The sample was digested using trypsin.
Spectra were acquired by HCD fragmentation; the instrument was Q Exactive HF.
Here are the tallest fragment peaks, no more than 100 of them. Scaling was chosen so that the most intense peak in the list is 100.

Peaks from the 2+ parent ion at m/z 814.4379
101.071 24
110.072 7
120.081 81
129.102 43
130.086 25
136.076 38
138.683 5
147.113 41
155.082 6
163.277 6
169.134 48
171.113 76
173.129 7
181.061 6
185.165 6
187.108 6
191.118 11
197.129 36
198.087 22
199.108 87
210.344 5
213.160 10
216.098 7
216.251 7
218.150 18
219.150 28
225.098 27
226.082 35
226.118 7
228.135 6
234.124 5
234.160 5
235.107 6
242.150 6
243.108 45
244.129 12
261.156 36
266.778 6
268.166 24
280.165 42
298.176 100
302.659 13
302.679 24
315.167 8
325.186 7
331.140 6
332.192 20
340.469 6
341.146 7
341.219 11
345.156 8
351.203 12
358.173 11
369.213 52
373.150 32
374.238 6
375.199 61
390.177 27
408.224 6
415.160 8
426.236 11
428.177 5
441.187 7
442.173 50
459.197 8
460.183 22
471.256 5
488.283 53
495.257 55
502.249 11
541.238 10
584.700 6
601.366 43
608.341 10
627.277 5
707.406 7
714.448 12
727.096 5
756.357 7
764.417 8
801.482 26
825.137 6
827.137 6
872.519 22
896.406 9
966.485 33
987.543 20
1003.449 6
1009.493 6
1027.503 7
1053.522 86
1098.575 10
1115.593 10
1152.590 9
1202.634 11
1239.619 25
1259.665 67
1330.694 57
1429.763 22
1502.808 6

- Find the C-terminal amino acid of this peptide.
  Lysine (K).

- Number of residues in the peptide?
  Number of residues: 16.

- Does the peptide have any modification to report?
  No, none to report.

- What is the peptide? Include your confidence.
  1) TPVAGSQDASLLLNNK (confident, 99%)

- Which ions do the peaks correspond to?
  m/z 298.176: b3
m/z 199.108: b2
m/z 171.113: a2
m/z 1259.665: y12
m/z 375.199: y3
m/z 1330.694: y13
m/z 495.257: b6-H2O
m/z 488.283: y4
m/z 369.213: b4
m/z 169.134: internal PV-CO
m/z 601.366: y5
m/z 129.102: y1-H2O
m/z 280.165: b3-H2O
m/z 147.113: y1
m/z 197.129: internal PV
m/z 261.156: y2
m/z 801.482: y7
m/z 130.086: y1-NH3
m/z 268.166: internal PVA
m/z 101.071: immonium Q
m/z 872.519: y8
m/z 1429.763: y14
m/z 198.087: internal SQ-H2O
m/z 987.543: y9
m/z 351.203: b4-H2O
m/z 244.129: y2-NH3
m/z 714.448: y6
m/z 426.236: b5
m/z 1202.634: y11
m/z 341.219: a4
m/z 358.173: y3-NH3
m/z 1098.575: y10-NH3
m/z 896.406: b10-H2O
m/z 315.167: internal VAGS
m/z 325.186: internal PVAG
m/z 756.357: b8
m/z 1027.503: b11
m/z 216.098: internal SQ
m/z 228.135: internal LN
m/z 1009.493: b11-H2O
m/z 408.224: b5-H2O
m/z 471.256: y4-NH3

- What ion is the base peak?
  The peak at m/z 298.176 is the ion b3, which here means the first 3 residues (TPV), charge 1+.

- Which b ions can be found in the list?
  b2, b3, b4, b5, b8 and b11.